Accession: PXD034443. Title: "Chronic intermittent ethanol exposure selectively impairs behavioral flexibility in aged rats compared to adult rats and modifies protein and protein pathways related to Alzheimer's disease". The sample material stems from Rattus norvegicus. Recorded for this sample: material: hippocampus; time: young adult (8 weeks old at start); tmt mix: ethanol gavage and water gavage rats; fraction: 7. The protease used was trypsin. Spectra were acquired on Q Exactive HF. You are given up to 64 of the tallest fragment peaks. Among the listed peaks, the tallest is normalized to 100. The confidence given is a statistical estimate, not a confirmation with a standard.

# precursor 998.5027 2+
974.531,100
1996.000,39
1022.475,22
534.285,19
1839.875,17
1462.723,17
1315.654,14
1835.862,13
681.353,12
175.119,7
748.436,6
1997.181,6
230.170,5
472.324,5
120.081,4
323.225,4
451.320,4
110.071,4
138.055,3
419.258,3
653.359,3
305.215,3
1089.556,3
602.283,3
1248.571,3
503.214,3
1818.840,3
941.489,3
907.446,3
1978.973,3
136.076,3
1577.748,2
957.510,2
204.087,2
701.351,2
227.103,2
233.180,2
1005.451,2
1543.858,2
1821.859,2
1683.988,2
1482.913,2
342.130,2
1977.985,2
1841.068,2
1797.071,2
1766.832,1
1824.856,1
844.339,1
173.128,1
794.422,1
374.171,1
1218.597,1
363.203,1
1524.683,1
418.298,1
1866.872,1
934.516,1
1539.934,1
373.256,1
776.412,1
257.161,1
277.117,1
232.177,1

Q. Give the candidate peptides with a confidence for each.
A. {"[TMTpro]-NDFPEDPEFEVVVR": "99%"}

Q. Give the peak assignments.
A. 974.53 -> y8; 1996.00 -> parent; 1022.48 -> b6; 534.29 -> b2; 1462.72 -> y12; 1315.65 -> y11; 681.35 -> b3; 175.12 -> y1; 748.44 -> y6; 472.32 -> y4; 120.08 -> F immonium; 419.26 -> b1; 653.36 -> a3; 305.22 -> cleaved tag; 1089.56 -> y9; 602.28 -> int PEFEV; 1248.57 -> b8; 503.21 -> int PEFE; 907.45 -> b5; 1577.75 -> y13; 957.51 -> y8-NH3; 701.35 -> int PEFEVV; 227.10 -> int PE; 1005.45 -> b6-NH3; 342.13 -> int PED; 374.17 -> int FPE; 1218.60 -> y10; 1524.68 -> b10; 373.26 -> y3; 257.16 -> y2-NH3; 277.12 -> int EF